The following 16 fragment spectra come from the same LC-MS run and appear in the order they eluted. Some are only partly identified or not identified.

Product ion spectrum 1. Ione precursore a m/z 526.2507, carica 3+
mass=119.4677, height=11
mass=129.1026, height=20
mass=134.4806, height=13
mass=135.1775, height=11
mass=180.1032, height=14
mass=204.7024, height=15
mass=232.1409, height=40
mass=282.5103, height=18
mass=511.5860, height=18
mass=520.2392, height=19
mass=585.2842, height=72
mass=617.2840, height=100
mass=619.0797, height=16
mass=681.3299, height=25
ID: TNKPDM[Oxidation]LREEDGR 0.85; another sequence or form 0.15
Marked peaks:
y2: 232.14
parent-H2O+++: 520.24
y10-CH4SO++: 585.28
y10++: 617.28
y11++: 681.33

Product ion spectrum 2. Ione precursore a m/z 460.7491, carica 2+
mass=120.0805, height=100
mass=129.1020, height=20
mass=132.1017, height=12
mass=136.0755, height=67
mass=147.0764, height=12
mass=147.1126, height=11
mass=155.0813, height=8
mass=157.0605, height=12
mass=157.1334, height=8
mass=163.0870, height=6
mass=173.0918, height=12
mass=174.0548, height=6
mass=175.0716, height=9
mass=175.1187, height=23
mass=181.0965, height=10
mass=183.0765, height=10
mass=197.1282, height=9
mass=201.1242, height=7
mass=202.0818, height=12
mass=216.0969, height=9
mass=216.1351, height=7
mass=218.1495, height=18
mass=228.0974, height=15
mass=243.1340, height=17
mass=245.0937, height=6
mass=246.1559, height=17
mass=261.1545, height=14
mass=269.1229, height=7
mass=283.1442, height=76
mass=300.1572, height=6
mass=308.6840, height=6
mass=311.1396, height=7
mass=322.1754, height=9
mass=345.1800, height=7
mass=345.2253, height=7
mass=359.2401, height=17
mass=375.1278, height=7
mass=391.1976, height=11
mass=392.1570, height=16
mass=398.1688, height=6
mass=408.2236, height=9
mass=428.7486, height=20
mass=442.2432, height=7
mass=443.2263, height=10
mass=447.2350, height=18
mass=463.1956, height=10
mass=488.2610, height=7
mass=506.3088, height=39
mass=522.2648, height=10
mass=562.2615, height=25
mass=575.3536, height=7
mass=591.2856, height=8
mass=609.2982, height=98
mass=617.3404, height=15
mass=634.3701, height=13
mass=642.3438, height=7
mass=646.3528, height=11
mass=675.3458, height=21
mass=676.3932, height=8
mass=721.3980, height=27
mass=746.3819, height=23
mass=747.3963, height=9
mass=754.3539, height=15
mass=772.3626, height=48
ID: no confident match

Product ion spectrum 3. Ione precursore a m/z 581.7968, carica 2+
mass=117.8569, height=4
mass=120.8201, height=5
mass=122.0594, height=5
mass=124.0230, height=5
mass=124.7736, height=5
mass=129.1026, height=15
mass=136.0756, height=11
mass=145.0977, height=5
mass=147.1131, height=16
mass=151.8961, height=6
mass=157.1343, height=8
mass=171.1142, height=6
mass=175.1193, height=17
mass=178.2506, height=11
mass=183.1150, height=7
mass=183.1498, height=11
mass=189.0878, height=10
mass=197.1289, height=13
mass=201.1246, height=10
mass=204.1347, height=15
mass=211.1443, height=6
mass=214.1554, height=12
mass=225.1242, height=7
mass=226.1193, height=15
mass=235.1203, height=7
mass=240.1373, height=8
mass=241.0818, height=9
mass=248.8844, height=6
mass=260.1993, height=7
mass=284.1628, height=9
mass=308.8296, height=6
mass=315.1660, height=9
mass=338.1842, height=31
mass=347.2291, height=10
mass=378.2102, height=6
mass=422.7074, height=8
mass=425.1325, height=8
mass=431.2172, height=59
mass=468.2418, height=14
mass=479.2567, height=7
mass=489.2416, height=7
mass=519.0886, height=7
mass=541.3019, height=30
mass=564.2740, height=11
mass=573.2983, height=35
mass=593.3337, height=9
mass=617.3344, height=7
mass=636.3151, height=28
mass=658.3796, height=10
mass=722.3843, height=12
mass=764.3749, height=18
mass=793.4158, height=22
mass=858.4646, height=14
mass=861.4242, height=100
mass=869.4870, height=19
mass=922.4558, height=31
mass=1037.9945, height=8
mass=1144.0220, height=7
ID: STLPQFEGQR 0.95
Marked peaks:
y1: 175.12
b2: 189.09
b3-H2O: 284.16
y7-NH3++: 422.71
y7++: 431.22
y4: 489.24
y5: 636.32
y6: 764.37
y7: 861.42
Looks chimeric with: QLEAEM[Oxidation]VSLK (2+, m/z 582.30): y1 147.11, y2 260.20, y3 347.23, y5 593.33, y7 793.42, y8 922.46

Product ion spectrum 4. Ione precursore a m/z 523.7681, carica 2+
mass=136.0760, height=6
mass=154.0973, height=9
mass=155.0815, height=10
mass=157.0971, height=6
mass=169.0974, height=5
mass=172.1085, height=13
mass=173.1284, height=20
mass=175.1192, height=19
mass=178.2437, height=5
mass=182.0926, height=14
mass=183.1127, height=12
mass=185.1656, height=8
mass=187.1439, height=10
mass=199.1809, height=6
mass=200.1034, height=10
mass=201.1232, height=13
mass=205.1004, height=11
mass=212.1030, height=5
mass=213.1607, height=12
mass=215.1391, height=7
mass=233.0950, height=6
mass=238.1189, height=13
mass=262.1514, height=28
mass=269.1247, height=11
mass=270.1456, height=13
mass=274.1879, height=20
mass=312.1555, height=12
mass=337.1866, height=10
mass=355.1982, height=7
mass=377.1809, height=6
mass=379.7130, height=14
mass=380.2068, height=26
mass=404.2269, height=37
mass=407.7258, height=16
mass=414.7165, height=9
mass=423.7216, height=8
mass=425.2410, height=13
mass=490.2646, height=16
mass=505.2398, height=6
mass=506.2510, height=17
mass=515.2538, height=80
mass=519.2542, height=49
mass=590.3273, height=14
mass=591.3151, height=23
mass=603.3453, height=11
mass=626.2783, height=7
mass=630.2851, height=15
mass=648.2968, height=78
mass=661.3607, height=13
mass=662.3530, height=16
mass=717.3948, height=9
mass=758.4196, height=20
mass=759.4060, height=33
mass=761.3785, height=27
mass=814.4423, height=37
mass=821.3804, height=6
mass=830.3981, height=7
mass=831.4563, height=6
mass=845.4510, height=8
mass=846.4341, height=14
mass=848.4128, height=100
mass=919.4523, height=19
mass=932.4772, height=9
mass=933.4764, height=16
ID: MTPNITDVR 0.90
Marked peaks:
y1: 175.12
a2: 205.10
b2: 233.10
y2: 274.19
y7++: 407.73
y4: 490.26
parent-NH3++: 515.25
y5: 603.35
y6: 717.39
y7: 814.44

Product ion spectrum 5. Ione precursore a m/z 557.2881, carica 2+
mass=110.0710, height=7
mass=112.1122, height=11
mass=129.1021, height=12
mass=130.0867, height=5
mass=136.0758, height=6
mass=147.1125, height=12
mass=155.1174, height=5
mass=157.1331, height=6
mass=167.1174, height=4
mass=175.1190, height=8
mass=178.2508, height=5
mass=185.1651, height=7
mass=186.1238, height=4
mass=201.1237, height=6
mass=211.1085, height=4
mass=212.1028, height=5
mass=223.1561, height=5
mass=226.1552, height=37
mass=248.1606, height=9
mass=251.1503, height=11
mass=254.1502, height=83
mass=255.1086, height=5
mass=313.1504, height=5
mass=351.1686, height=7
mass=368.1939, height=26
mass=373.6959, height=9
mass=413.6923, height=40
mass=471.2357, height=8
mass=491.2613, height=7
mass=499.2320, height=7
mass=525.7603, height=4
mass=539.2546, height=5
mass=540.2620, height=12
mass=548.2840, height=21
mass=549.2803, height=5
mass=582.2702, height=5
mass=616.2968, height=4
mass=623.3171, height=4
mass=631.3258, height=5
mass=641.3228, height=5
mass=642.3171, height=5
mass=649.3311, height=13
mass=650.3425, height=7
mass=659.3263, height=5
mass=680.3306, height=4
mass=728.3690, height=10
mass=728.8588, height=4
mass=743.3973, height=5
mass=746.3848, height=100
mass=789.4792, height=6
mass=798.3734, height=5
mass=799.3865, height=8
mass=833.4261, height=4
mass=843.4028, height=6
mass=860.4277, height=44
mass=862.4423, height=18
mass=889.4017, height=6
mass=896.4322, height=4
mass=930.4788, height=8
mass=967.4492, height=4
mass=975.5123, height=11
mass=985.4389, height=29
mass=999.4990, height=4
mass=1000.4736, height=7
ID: no peptide assigned

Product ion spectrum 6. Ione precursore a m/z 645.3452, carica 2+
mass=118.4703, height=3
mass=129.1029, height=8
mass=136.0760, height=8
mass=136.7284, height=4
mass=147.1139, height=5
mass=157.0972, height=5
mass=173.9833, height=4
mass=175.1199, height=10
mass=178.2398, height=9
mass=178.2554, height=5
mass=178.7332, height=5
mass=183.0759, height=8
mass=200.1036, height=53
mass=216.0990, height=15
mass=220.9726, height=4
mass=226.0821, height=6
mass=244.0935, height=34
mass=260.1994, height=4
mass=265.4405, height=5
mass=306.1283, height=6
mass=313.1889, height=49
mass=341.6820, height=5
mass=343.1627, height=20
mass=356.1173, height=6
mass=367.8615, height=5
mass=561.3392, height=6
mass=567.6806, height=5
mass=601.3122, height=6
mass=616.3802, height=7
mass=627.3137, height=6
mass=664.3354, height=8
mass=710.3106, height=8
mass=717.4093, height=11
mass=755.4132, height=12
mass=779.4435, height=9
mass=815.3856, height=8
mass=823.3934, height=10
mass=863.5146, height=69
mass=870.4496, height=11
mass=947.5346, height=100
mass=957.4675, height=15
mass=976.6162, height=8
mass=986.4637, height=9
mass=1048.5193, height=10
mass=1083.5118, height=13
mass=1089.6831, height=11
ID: NEVPAYVLQTR 0.75; another sequence or form 0.25
Marked peaks:
imm(Y): 136.08
y1: 175.12
a2: 216.10
b2-H2O: 226.08
b2: 244.09
b3: 343.16
y5: 616.38
y6: 779.44
y8: 947.53

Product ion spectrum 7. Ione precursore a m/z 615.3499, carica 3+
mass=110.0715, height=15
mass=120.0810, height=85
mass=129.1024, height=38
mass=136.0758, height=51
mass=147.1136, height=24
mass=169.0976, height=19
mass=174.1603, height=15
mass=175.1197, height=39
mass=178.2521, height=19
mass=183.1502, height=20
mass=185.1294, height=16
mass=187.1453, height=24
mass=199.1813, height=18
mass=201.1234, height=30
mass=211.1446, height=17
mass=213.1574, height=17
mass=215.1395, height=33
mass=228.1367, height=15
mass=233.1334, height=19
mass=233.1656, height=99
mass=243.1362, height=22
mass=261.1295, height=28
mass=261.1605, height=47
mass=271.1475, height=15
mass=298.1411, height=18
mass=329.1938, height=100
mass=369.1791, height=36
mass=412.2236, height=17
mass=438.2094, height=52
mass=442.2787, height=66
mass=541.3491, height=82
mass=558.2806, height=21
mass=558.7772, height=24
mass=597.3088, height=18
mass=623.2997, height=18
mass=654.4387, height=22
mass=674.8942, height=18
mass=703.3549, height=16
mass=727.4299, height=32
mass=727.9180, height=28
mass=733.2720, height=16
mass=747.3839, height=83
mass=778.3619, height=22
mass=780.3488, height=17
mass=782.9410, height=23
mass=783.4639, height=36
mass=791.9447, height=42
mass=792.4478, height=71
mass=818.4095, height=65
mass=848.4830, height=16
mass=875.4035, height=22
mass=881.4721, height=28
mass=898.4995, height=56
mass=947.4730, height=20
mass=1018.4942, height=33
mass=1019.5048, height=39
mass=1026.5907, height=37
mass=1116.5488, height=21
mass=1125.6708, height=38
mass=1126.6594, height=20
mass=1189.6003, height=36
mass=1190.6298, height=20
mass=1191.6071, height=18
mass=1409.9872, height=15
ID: unassigned
Part of the spectrum fits: FLESQIVKDEIVIPGR (3+, m/z 615.02): y1 175.12, b2 261.16, y3 329.19, y4 442.28, y5 541.35, y8 898.50, y9 1026.59

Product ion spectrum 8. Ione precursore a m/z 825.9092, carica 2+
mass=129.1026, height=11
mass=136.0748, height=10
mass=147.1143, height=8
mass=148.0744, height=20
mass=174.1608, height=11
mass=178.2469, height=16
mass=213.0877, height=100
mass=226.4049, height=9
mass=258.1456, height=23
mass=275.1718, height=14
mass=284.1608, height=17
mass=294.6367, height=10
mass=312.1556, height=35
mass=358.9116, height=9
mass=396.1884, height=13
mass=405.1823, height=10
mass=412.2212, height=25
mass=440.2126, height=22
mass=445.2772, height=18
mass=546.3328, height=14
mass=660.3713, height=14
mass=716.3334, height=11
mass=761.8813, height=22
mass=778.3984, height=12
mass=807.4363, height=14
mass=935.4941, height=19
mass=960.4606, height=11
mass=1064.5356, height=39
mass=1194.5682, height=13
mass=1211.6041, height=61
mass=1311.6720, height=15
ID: unassigned

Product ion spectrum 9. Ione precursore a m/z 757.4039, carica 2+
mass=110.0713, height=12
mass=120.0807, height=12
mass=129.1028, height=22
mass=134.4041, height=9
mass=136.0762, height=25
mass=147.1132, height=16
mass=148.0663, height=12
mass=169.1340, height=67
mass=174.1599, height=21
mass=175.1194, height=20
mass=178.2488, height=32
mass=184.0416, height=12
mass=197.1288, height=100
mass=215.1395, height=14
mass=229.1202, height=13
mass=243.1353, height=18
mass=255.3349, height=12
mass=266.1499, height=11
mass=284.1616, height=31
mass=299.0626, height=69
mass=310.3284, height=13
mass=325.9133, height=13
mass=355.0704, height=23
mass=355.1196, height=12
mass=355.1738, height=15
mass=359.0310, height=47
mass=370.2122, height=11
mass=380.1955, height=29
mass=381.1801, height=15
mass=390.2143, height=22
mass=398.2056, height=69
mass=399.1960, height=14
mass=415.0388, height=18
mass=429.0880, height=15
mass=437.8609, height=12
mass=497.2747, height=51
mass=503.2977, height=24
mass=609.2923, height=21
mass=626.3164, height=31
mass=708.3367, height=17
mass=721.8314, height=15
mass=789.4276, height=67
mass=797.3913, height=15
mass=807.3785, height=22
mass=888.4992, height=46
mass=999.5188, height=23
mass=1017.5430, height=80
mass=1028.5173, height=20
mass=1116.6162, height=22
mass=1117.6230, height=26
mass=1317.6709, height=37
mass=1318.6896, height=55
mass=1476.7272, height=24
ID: no reliable match

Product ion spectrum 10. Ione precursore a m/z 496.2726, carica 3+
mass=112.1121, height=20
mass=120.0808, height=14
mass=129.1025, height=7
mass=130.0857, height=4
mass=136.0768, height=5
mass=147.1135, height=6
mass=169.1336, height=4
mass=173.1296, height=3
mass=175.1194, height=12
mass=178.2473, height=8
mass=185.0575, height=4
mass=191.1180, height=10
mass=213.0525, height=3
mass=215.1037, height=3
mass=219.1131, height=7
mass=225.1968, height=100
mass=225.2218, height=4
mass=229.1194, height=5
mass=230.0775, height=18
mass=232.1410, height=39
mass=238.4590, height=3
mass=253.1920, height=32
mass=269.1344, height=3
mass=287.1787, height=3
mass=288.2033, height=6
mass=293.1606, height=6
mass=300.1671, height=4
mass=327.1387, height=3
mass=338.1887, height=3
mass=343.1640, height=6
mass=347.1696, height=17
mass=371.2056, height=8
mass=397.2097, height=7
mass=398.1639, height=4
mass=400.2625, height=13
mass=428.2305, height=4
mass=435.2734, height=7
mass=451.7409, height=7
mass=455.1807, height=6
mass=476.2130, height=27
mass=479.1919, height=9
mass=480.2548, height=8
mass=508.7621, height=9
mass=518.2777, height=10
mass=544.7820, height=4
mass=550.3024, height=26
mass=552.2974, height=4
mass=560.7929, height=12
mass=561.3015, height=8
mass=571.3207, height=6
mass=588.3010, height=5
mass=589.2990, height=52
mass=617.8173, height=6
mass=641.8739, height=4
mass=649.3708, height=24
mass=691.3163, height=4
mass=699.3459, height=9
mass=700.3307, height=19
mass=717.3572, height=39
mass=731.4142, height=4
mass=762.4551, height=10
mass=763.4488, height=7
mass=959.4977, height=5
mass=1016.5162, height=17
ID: no peptide assigned

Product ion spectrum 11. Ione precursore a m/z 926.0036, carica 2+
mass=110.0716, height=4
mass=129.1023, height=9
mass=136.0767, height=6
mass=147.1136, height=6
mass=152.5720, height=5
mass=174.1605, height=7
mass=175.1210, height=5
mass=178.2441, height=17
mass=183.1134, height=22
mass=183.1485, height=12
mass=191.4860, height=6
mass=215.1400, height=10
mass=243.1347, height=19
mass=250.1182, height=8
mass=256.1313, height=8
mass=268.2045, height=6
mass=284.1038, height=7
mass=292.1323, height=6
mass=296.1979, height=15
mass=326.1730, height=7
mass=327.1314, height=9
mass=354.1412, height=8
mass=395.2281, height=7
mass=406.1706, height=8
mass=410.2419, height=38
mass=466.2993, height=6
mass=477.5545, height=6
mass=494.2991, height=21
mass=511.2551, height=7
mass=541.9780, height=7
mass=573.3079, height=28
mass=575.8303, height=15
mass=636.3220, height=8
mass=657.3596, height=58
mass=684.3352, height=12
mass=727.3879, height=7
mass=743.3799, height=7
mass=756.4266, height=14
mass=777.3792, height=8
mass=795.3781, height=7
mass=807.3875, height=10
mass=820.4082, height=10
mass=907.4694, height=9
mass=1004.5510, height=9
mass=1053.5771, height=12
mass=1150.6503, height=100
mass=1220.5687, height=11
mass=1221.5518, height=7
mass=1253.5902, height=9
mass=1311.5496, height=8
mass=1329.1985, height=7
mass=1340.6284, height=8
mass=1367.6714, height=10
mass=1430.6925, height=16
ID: not identified

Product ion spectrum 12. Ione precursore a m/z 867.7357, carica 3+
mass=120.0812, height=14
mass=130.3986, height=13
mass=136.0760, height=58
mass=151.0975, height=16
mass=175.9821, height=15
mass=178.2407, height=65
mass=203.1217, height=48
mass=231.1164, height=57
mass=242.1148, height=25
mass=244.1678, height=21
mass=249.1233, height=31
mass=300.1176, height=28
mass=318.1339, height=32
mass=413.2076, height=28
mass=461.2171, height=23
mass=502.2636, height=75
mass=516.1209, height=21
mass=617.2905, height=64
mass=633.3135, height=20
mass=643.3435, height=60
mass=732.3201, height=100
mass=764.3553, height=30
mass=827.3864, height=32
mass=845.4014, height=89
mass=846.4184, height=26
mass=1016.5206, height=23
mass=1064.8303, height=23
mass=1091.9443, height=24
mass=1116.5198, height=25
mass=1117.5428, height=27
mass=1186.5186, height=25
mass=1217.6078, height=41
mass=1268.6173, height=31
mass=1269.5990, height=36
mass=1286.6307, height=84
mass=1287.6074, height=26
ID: no reliable match

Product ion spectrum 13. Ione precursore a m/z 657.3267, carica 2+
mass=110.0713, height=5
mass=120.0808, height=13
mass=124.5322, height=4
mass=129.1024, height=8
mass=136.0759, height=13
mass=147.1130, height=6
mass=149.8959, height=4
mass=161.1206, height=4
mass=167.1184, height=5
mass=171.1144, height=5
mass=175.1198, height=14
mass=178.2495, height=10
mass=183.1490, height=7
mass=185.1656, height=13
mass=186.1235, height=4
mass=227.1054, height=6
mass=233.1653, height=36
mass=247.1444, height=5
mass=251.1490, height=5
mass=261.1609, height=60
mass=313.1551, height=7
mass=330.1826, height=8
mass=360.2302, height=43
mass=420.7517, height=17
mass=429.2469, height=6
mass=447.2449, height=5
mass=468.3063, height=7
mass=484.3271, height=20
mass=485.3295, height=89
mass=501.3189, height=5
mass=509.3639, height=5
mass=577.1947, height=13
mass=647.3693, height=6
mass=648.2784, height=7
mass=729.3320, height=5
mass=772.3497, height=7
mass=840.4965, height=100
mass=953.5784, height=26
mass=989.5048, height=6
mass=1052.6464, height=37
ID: none found

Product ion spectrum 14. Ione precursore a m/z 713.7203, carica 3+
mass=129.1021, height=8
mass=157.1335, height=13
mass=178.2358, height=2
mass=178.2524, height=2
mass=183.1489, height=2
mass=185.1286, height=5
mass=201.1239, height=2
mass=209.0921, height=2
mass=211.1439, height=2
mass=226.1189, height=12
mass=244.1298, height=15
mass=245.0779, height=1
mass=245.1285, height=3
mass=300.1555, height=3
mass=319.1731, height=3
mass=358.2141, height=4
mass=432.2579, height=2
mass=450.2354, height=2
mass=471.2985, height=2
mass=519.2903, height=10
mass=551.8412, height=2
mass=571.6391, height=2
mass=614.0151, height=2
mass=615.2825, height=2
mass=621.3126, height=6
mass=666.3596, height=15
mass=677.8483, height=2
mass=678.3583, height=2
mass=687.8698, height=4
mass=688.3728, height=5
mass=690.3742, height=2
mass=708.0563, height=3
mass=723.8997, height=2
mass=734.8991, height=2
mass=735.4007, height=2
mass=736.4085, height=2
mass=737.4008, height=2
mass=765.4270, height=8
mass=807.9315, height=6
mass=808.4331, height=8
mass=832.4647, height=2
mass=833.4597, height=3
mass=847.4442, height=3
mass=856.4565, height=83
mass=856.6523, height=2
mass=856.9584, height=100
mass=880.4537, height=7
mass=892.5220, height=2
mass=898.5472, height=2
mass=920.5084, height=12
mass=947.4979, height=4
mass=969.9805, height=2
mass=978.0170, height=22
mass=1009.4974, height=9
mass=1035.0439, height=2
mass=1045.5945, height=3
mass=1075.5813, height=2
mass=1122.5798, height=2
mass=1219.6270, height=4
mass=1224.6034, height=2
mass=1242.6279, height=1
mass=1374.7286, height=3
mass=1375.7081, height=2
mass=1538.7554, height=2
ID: no peptide assigned

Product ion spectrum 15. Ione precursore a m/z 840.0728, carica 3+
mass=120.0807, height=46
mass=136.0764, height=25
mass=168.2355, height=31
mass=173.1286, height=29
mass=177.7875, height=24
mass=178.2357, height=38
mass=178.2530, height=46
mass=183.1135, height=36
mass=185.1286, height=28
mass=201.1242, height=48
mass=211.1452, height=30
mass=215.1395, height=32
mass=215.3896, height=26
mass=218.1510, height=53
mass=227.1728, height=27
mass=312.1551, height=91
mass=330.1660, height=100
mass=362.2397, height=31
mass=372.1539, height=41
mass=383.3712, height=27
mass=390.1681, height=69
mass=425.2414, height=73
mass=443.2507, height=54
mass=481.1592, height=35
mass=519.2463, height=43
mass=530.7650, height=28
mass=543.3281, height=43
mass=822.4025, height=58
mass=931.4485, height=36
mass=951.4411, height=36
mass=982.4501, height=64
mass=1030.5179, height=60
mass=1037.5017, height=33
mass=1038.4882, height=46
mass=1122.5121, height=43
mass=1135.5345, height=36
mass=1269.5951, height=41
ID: no reliable match

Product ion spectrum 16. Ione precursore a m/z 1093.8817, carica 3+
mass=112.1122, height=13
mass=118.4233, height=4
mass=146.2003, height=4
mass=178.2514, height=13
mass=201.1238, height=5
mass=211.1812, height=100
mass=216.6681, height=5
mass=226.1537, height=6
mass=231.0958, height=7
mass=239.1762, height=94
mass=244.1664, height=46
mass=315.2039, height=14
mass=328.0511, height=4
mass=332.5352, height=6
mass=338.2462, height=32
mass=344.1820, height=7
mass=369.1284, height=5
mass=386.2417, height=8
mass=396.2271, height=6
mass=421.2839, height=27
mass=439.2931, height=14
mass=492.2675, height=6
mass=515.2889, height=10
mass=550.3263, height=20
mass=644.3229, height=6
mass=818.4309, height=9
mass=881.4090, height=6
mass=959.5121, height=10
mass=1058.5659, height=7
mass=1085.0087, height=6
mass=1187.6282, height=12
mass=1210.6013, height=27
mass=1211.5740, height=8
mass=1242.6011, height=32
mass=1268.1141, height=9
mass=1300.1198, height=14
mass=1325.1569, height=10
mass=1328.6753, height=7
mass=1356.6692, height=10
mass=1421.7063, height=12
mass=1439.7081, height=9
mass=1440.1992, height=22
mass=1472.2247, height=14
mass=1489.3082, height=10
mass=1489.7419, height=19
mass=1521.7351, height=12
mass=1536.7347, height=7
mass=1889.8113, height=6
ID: no reliable match

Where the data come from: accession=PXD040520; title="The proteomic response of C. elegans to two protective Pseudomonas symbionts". Derived from Caenorhabditis elegans. The sample: material: whole body; genotype: wild type; treatment: Escherichia coli OP50 (control); time: 12 h post L4 (young adult); medium: peptone-free medium plates. Cleaved with trypsin. MS instrument: Orbitrap Fusion Lumos | fragmentation: HCD.